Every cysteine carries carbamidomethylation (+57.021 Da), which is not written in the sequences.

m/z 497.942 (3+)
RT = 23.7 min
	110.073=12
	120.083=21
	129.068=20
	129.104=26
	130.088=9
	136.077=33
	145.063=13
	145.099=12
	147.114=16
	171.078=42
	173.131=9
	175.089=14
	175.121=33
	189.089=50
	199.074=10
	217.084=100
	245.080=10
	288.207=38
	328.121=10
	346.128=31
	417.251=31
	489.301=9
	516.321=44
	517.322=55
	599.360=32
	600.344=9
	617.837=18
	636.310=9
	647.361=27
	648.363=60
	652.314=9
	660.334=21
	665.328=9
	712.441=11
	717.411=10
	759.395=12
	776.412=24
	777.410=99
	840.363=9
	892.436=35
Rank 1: GSLDNVGHLPAGGAVK, probability 90%
Modified residues: none
Bonds covered: 5 of 15
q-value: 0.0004
Observed mass: 1490.804 Da
Cleavage: one end was not made by the enzyme
Order not fixed by the main ion series: G1-S2, D4-H8, P10-V15
Fragment annotation: y1 at 147.11; y7 at 599.36; y8 at 712.44; y13 2+ at 617.84; b2 at 145.06; y1-H2O at 129.10; y1-NH3 at 130.09; immonium H at 110.07

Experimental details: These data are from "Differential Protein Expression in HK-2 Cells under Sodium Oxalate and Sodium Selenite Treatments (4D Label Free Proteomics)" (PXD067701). The sample was prepared from Homo sapiens. Sample details: strain: HK-2; material: cells. The proteins were cleaved with trypsin. Setup: Q Exactive, HCD.